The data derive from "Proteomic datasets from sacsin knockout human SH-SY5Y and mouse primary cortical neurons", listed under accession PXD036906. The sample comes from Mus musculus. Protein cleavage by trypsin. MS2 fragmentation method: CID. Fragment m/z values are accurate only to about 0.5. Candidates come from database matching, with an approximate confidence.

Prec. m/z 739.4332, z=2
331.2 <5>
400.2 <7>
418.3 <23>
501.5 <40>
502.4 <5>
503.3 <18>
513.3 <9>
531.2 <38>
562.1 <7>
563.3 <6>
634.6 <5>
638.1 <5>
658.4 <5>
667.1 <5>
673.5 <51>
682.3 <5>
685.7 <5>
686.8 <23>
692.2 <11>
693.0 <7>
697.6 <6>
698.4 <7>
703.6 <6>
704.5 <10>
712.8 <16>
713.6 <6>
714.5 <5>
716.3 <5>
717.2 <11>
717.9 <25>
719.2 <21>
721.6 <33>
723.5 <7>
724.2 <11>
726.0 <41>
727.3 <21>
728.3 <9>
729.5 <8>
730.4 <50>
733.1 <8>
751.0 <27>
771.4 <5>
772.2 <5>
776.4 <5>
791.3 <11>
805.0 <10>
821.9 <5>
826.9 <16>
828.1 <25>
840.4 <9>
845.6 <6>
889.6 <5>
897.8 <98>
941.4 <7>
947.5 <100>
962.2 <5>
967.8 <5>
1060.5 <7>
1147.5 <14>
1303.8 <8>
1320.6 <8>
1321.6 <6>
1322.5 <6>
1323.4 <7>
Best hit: (+229.16)-TSIPVLTSFGAR - 99%
Modified residues: a TMT 6/10/11-plex tag on the N-terminus
Elemental formula: C64[13C]4H113N16[15N]O19
Calculated monoisotopic mass: 1476.8503 Da
Precursor mass error: +1.0 ppm
Intensity explained: 33%
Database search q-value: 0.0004
Observed mass: 1476.852 Da
Stretches of unproven order: P4-V5, S8-A11
Explained peaks: 331.2 b1, 400.2 b2-H2O, 418.3 b2, 503.3 a3, 513.3 b3-H2O, 531.2 b3, 638.1 y6, 727.3 b5, 728.3 b5 13C, 730.4 precursor-H2O++, 840.4 b6, 941.4 b7, 947.5 y9, 1060.5 y10, 1147.5 y11, 1303.8 b11